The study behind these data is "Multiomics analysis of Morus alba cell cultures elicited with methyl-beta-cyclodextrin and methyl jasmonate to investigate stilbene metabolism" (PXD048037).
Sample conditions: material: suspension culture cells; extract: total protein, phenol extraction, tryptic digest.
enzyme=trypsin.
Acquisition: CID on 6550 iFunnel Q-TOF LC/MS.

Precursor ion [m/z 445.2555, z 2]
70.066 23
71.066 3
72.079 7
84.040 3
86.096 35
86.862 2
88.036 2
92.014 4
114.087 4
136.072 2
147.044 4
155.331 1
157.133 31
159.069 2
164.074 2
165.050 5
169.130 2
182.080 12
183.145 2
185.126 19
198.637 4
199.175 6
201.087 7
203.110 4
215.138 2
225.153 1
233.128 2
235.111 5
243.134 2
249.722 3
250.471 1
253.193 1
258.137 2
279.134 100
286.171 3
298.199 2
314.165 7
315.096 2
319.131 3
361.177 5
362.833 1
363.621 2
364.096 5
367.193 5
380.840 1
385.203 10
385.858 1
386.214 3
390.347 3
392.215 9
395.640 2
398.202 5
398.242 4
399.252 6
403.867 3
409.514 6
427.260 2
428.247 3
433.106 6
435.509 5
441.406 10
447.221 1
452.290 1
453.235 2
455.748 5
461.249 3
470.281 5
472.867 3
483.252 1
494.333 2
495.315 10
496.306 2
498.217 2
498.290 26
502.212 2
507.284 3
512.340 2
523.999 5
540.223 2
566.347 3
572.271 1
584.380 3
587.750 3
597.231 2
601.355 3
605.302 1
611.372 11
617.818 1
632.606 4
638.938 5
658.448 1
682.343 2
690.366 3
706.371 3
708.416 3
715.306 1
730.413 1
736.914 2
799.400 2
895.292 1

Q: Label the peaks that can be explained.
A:
70.066	immonium P
86.096	immonium L/I
136.072	immonium Y
157.133	a2
182.080	y1
185.126	b2
201.087	internal AE
215.138	internal EL-28
243.134	internal EL
279.134	y2
367.193	b4-18
385.203	b4
392.215	y3
498.290	b5
611.372	b6
708.416	b7

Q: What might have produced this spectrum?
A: AIAELIPY
Probability: 0.90

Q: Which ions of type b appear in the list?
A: b2, b4, b5, b6 and b7.

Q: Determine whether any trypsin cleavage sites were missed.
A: It has none.

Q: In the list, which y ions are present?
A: y1, y2 and y3.